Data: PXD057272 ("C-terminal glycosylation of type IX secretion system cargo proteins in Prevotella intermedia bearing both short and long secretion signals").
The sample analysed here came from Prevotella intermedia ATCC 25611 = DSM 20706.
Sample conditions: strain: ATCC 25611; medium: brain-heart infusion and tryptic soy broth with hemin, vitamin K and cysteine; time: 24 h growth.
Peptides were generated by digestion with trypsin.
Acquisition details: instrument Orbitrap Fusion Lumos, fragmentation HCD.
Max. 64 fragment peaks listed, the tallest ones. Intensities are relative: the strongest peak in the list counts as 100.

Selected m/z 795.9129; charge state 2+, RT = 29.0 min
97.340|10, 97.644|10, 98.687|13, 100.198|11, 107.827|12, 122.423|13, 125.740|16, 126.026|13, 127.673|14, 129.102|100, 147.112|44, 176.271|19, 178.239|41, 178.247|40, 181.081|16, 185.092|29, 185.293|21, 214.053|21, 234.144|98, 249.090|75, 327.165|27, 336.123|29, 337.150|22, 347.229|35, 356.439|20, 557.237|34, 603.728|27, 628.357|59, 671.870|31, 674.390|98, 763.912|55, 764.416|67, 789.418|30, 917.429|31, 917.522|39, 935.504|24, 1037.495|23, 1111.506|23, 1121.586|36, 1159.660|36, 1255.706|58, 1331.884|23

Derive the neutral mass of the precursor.
1589.811 Da. Working: subtract the proton mass 1.00728 from the m/z, then multiply by 2.

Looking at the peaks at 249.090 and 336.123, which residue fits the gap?
The interval measures 87.033 and matches serine (S), residue mass 87.032.

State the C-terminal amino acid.
The residue is lysine (K).

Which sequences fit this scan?
  TM(+15.99)SPAAVKDPVMISK - high

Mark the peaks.
147.112 → y1
234.144 → y2
347.229 → y3
674.390 → y6
789.418 → y7
1255.706 → y12
628.357 → y12++
671.870 → y13++
249.090 → b2
336.123 → b3
129.102 → y1-H2O
185.092 → b2-CH4SO
557.237 → b6-H2O
763.912 → prec-CH4SO++
327.165 → internal SPAA
764.416 → prec-CH4SO++ iso1

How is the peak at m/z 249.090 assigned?
At m/z 249.090 the ion is b2, which denotes the first 2 residues (TM), charge 1+.

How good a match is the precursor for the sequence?
The m/z should be 795.9151 in theory, so the error is -2.8 ppm.